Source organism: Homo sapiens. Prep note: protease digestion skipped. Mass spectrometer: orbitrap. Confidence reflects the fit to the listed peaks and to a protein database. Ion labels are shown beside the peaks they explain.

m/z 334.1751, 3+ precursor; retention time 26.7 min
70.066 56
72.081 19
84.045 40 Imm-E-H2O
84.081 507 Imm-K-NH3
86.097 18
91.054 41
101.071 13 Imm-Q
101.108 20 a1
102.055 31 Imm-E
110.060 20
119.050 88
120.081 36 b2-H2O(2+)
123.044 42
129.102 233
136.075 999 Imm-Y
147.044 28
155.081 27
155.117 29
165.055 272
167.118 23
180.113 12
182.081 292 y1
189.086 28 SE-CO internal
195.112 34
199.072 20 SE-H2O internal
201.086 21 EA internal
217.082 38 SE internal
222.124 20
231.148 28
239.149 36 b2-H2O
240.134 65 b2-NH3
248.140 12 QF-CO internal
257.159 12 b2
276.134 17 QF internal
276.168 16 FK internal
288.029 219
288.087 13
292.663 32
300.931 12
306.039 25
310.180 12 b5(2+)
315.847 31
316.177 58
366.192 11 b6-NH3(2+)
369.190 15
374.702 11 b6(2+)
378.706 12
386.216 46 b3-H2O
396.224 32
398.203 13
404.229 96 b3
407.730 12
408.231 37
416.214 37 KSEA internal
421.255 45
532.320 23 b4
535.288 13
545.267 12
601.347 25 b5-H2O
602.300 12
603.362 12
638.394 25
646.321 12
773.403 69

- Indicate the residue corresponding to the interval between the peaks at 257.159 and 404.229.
  Measured gap 147.070 versus residue mass 147.068: a match to phenylalanine (F).

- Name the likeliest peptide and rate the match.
  KQFKSEAY
Probability: 99%
Lower-ranked matches: none found

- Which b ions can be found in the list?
  b2, b3, b4, b5 and b6.

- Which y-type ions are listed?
  y1.

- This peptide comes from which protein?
  Dystonin (DST, Q03001), residues 6311 to 6318.